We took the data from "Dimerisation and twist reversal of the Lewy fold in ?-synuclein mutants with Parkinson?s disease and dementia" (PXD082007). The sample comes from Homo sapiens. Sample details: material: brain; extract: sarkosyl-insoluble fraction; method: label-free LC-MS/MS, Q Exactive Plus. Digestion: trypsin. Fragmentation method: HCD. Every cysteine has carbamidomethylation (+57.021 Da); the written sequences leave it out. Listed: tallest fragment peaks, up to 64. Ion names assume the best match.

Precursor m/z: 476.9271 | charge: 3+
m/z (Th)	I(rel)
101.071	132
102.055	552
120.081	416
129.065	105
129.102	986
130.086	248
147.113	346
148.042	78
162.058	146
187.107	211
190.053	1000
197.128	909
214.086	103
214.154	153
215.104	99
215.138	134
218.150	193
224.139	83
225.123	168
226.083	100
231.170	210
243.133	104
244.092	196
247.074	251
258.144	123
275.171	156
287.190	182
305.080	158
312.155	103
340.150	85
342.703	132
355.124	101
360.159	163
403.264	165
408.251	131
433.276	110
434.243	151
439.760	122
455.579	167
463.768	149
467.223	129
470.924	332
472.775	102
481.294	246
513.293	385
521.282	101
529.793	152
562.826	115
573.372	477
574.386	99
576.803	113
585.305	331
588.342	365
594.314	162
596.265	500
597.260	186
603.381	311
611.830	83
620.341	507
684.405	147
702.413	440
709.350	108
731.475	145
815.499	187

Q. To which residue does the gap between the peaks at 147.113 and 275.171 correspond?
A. The step is 128.058; glutamine (Q) has residue mass 128.059 and matches it.

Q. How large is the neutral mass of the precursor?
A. Using (m/z − 1.00728) × 3, the mass is 1427.759 Da.

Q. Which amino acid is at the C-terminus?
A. Residue: lysine (K).

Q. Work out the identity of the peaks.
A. {"a1": 101.071, "imm(E)": 102.055, "y1-H2O": 129.102, "y1-NH3": 130.086, "y1": 147.113, "a2": 214.154, "b2-H2O": 224.139, "b2-NH3": 225.123, "y2-NH3": 258.144, "y2": 275.171, "y5²⁺": 287.190, "y6-H2O²⁺": 342.703, "y3": 403.264, "y7²⁺": 408.251, "y11³⁺": 434.243, "y8-H2O²⁺": 463.768, "b4-H2O": 467.223, "prec-H2O³⁺": 470.924, "y8²⁺": 472.775, "y9-NH3²⁺": 521.282, "y9²⁺": 529.793, "y5": 573.372, "y10-H2O²⁺": 585.305, "y10²⁺": 594.314, "b5-H2O": 596.265, "b5-NH3": 597.260, "y6-H2O": 684.405, "y6": 702.413, "b6-H2O": 709.350, "y7": 815.499}

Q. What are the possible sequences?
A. QLENELEGLKQK
Confidence: near certain